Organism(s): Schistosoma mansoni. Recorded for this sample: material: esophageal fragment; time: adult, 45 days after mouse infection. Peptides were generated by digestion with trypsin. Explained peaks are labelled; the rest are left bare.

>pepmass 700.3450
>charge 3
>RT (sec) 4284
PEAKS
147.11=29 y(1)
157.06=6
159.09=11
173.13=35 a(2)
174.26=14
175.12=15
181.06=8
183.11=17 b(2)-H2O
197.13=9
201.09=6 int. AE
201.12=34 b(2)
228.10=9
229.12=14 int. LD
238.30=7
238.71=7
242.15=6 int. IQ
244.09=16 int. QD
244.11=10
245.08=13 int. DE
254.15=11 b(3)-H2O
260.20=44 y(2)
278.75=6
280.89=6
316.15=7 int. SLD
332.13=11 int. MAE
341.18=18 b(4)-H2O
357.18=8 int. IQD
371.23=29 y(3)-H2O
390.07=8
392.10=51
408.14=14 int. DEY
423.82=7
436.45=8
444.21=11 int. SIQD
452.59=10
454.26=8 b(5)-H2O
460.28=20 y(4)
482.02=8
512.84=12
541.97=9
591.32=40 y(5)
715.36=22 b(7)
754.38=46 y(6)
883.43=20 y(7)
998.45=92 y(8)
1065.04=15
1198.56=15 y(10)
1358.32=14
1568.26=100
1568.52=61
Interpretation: LSASIQDVSSLDEYMAELK
Match probability: 0.99
Competing matches: none close
PTMs: none
Theoretical neutral mass: 2098.0140 Da
Precursor error: -0.4 ppm
Share of listed intensity explained: 59%
Backbone bonds with an ion: 10 of 18
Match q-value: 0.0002
From protein: V-type proton ATPase subunit H (A0A5K4F3X0)
Location: 332-350
Organism: Schistosoma mansoni
Observed mass: 2098.013 Da